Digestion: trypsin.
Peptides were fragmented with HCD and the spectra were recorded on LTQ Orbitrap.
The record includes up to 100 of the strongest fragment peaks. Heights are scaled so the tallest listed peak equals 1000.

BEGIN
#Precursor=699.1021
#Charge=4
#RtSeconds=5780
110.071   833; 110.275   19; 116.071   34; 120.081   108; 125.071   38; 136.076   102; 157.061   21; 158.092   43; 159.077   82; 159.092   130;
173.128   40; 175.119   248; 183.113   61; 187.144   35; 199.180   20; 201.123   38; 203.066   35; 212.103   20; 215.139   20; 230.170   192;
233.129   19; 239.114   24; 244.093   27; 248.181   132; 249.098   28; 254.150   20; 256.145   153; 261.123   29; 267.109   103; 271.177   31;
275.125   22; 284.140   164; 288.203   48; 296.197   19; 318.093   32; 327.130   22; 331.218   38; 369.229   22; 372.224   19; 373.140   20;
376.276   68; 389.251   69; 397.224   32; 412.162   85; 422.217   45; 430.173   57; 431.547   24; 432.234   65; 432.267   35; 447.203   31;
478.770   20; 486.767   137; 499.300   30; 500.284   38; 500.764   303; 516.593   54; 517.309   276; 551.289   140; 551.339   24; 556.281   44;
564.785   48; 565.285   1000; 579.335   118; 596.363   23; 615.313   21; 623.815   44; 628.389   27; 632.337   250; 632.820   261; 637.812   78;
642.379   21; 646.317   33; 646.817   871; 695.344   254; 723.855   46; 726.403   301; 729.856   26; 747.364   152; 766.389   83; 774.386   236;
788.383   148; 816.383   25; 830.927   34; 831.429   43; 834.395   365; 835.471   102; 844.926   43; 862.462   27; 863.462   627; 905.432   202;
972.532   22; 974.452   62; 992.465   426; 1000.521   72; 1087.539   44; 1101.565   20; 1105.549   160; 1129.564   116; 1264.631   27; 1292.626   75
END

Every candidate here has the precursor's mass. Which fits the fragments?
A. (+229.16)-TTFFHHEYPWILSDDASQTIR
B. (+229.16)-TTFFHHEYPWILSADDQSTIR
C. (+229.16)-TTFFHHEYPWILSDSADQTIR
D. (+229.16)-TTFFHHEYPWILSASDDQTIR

Answer: D ((+229.16)-TTFFHHEYPWILSASDDQTIR).

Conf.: secure
Fragment ions:
m/z 110.071: imm(H)
m/z 120.081: imm(F)
m/z 136.076: imm(Y)
m/z 158.092: y1-NH3
m/z 159.077: internal SA
m/z 159.092: imm(W)
m/z 173.128: internal LS-CO
m/z 175.119: y1
m/z 183.113: internal LS-H2O
m/z 187.144: internal TI-CO
m/z 201.123: internal LS
m/z 203.066: internal SD
m/z 215.139: internal TI
m/z 230.170: intact tag
m/z 233.129: internal YP-CO
m/z 239.114: internal HE-CO
m/z 244.093: internal DQ
m/z 249.098: internal HE-H2O
m/z 256.145: internal PW-CO
m/z 261.123: internal YP
m/z 267.109: internal HE
m/z 271.177: y2-NH3
m/z 275.125: internal HH
m/z 284.140: internal PW
m/z 288.203: y2
m/z 318.093: internal SDD
m/z 331.218: b1
m/z 372.224: y3-NH3
m/z 389.251: y3
m/z 397.224: internal PWI
m/z 412.162: internal HEY-H2O
m/z 430.173: internal HEY
m/z 431.547: b8³⁺
m/z 432.234: b5²⁺
m/z 432.267: b2
m/z 447.203: internal YPW
m/z 499.300: y4-H2O
m/z 500.284: y4-NH3
m/z 500.764: b6²⁺
m/z 517.309: y4
m/z 551.339: a3
m/z 556.281: b7-H2O²⁺
m/z 565.285: b7²⁺
m/z 579.335: b3
m/z 615.313: y5-NH3
m/z 632.337: y5
m/z 637.812: b8-H2O²⁺
m/z 646.817: b8²⁺
m/z 695.344: b9²⁺
m/z 726.403: b4
m/z 747.364: y6
m/z 788.383: b10²⁺
m/z 816.383: y7-H2O
m/z 834.395: y7
m/z 835.471: a5
m/z 844.926: b11²⁺
m/z 863.462: b5
m/z 905.432: y8
m/z 972.532: a6
m/z 974.452: y9-H2O
m/z 992.465: y9
m/z 1000.521: b6
m/z 1087.539: y10-H2O
m/z 1101.565: a7
m/z 1105.549: y10
m/z 1129.564: b7
m/z 1264.631: a8
m/z 1292.626: b8